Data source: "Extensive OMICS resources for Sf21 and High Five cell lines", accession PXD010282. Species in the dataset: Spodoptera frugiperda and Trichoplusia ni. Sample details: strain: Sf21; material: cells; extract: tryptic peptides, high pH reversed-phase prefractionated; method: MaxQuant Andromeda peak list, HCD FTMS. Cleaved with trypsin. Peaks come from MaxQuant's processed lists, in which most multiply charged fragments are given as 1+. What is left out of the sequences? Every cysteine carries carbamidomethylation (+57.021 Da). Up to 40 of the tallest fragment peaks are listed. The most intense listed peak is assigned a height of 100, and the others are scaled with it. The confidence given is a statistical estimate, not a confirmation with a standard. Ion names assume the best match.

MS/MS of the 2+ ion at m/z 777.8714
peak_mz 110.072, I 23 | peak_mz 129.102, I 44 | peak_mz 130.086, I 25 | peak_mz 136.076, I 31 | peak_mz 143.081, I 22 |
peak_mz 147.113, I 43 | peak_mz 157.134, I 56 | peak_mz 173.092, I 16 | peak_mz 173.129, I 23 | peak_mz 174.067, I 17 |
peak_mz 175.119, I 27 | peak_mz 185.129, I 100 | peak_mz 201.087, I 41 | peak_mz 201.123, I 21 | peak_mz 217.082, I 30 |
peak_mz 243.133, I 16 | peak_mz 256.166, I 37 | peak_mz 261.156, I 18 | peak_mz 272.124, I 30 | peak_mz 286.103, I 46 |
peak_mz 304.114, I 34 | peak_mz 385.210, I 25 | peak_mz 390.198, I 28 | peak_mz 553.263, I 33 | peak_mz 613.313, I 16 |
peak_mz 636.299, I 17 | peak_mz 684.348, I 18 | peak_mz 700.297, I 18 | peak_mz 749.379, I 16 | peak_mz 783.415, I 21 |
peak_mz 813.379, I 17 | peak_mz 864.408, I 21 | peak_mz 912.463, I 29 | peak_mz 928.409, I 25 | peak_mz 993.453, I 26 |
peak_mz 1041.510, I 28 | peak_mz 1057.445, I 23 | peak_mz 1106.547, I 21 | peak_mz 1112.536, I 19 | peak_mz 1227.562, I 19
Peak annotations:
y(1)-H2O	129.102
y(1)-NH3	130.086
Y immonium	136.076
internal AA	143.081
y(1)	147.113
a(2)	157.134
internal AE-CO	173.092
b(2)	185.129
internal AE	201.087
internal EL	243.133
b(3)	256.166
internal AAE	272.124
b(4)	385.210
y(3)	390.198
y(4)	553.263
y(5)-CH4SO	636.299
y(5)	700.297
y(6)-CH4SO	749.379
y(6)	813.379
y(7)-CH4SO	864.408
y(7)	928.409
y(8)-CH4SO	993.453
y(8)	1057.445
Peptide call: IAAELEDLM(+15.99)YNEK - very high
Monoisotopic mass: 1553.7283 Da | Precursor error: -0.1 ppm | Share of listed intensity explained: 63% | Cleavages seen: 10 of 12 | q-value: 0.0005 | Stretches of unproven order: I1-A2, N11-E12